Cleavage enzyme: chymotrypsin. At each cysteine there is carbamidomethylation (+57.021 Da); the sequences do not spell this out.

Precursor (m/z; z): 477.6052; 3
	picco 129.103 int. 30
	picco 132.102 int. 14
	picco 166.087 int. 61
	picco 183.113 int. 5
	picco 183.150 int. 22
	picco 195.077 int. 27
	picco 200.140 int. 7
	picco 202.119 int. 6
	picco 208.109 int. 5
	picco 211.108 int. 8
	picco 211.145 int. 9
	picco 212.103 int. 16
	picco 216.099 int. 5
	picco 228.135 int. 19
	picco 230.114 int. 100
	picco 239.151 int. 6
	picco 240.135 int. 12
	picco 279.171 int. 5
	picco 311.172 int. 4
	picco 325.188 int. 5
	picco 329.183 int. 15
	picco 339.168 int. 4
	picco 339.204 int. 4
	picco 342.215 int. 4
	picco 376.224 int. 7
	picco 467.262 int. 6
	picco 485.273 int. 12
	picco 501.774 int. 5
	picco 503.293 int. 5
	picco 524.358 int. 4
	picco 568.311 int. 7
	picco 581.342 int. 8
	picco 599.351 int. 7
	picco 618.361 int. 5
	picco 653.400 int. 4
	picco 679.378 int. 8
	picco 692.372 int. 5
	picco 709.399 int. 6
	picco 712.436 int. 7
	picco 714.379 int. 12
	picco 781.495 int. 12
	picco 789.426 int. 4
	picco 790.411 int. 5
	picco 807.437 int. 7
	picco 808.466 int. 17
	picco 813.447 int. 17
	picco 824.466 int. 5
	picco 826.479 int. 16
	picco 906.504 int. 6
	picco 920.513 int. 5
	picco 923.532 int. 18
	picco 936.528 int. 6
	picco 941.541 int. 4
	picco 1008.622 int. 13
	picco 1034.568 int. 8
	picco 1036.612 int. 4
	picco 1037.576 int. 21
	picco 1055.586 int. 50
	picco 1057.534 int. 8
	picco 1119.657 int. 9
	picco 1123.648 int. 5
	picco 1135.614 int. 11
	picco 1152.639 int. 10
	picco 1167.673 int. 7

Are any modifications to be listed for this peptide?
No, nothing to report.

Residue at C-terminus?
F, phenylalanine.

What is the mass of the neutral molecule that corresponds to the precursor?
Neutral mass: 1429.794 Da; formula: (m/z − 1.00728) × 3.

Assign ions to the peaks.
- 166.087: y(1)
- 183.150: PL-CO internal
- 200.140: QV-CO internal
- 202.119: a(2)
- 211.145: PL internal
- 212.103: b(2)-H2O
- 228.135: QV internal
- 230.114: b(2)
- 279.171: y(2)
- 311.172: b(3)-H2O
- 325.188: NPL internal
- 329.183: b(3)
- 342.215: VKN internal
- 376.224: y(3)
- 485.273: VQKE internal
- 568.311: b(5)-NH3
- 618.361: y(5)
- 714.379: b(6)
- 813.447: b(7)
- 923.532: b(8)-H2O
- 941.541: b(8)
- 1037.576: b(9)-H2O
- 1055.586: b(9)
- 1135.614: b(10)-NH3
- 1152.639: b(10)

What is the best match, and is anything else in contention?
- TQVQKEVKNPLF (0.99)

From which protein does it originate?
Large ribosomal subunit protein eL8 (rpl-7A, Q966C6), residues 22 to 33.